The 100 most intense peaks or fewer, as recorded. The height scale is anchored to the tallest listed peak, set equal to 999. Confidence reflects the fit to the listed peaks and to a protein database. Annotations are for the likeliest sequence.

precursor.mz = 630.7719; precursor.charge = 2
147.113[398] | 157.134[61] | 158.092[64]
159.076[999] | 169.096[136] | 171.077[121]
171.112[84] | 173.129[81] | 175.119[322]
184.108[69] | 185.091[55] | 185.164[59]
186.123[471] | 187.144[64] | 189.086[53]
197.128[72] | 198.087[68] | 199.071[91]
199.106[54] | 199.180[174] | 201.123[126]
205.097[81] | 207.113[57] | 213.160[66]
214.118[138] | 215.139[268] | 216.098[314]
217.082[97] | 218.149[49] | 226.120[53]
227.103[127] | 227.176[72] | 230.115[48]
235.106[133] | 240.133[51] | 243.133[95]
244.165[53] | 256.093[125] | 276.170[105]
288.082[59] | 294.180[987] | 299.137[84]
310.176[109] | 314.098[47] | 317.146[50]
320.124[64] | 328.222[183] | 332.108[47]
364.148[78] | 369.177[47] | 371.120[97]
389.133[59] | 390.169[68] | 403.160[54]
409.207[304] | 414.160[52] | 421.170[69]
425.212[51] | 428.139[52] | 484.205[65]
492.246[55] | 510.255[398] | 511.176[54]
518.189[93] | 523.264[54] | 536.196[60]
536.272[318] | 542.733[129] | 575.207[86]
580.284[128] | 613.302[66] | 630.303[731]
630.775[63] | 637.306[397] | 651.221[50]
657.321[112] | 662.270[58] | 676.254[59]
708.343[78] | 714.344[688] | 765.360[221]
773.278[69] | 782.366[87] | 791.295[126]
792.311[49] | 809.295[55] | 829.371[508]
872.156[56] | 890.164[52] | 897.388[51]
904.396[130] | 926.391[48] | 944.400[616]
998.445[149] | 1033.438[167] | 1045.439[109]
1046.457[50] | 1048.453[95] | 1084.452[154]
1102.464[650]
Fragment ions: y_1 (147.113), y_2 (294.180), y_3 (409.207), y_4 (510.255), y_5 (657.321), y_6 (714.344), y_7 (829.371), y_8 (944.400), y_9 (1045.439), y_10 (1102.464), b_2 (159.076), b_3 (216.098), b_4 (317.146), y_2-H2O (276.170), y_4-H2O (492.246), y_8-H2O (926.391), y_10-H2O (1084.452), y_10-H2O 2+ (542.733), b_3-H2O (198.087), b_4-H2O (299.137), b_5-H2O (414.160), parent 2+ (630.775), int(TD-CO) (189.086), int(TD-H2O) (199.071), int(GF) (205.097), int(TD) (217.082), int(AGT) (230.115), int(DDG) (288.082), int(TDD-H2O) (314.098), int(DGF) (320.124), int(TDD) (332.108), int(FTD) (364.148), int(DGFT) (421.170)
Call: SAGTDDGFTDFK
Reliability: very high, 99%
Modified residues: none | Molecular formula: C54H77N13O22 | Calculated mass: 1259.5306 Da | Precursor error: -1.1 ppm | Source protein: Synergin gamma (SYNRG, Q9UMZ2) | Residues: 563-574 | Organism: Homo sapiens

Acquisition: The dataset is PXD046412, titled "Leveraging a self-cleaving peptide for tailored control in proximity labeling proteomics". Sample organism: Homo sapiens. Recorded for this sample: material: cells; extract: streptavidin pull-down of biotinylated proteins. Enzyme used for proteolysis: trypsin. Data acquired on Q Exactive HF. Note that fragments of known charge are reported as if singly charged.